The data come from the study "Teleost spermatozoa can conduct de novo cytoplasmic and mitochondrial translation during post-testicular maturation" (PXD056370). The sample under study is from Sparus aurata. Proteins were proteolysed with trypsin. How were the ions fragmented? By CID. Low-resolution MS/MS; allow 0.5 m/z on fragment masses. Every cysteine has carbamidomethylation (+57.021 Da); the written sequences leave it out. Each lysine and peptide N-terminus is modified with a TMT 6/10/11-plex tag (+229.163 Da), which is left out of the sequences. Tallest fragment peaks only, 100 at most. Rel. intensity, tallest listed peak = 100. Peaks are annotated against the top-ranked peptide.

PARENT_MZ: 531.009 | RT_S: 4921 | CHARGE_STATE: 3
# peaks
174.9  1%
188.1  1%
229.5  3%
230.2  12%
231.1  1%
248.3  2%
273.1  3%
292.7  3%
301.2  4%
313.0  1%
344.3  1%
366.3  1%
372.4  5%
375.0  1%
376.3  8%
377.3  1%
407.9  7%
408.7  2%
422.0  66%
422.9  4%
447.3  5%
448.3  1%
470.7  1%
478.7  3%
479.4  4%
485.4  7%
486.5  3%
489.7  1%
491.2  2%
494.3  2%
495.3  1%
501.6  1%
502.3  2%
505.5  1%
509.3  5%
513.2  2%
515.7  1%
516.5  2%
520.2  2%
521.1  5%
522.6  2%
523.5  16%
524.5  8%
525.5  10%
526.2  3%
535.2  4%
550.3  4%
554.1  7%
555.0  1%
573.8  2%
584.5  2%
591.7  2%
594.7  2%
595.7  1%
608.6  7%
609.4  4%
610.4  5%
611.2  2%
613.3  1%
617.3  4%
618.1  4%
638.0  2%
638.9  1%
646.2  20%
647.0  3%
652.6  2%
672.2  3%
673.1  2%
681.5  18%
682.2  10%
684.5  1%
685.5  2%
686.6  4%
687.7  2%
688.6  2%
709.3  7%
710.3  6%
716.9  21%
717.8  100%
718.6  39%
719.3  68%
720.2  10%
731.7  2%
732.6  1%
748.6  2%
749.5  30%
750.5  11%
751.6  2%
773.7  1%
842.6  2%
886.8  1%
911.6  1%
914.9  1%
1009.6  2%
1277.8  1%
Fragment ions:
* 376.3 = y1+
* 523.5 = y2+
* 749.5 = y4+
* 554.1 = y5++
* 610.4 = y6++
* 646.2 = y7++
* 301.2 = b1+
* 372.4 = b2+
* 485.4 = b3+
* 422.0 = b4++
* 535.2 = b6++
* 608.6 = b7++
* 525.5 = prec-H2O+++
* 377.3 = y1+ M+1
* 486.5 = b3+ M+1
* 524.5 = y2+ M+1
* 750.5 = y4+ M+1
Putative peptide: AALKPEFK
Estimated confidence: firm
Calculated mass: 1590.0113 Da | Matched intensity: 33% | Backbone bonds with an ion: 6 of 7 | Neutral mass: 1590.005 Da